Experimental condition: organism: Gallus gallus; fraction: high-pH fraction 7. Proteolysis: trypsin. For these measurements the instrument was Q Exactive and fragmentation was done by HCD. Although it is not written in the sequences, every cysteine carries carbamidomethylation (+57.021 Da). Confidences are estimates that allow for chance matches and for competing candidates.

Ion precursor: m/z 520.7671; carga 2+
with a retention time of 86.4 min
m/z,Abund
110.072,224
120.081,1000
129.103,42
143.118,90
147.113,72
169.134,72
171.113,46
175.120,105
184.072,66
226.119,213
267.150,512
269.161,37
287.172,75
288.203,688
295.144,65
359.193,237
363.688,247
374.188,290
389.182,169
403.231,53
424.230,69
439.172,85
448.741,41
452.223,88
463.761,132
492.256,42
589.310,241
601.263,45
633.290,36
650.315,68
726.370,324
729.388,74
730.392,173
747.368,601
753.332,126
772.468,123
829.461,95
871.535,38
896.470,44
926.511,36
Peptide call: GSGIHWDLR (high)
Theoretical neutral mass: 1039.5199 Da | Matched intensity: 36% | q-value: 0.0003 | Protein: NADH dehydrogenase [ubiquinone] iron-sulfur protein 2, mitochondrial (NDUFS2, A0A8V1AEY5) | Position in protein: 419-427 | Species: Gallus gallus | Residues the ladder does not order: G3-I4
Marked peaks: 288.203 -> y2, 726.370 -> y5, 363.688 -> y5(2+), 589.310 -> y4, 110.072 -> H immonium, 753.332 -> b7, 175.120 -> y1, 452.223 -> b5, 439.172 -> int(HWD), 424.230 -> a5, 184.072 -> b3-18, 403.231 -> y3, 896.470 -> y7, 492.256 -> y8(2+), 448.741 -> y7(2+)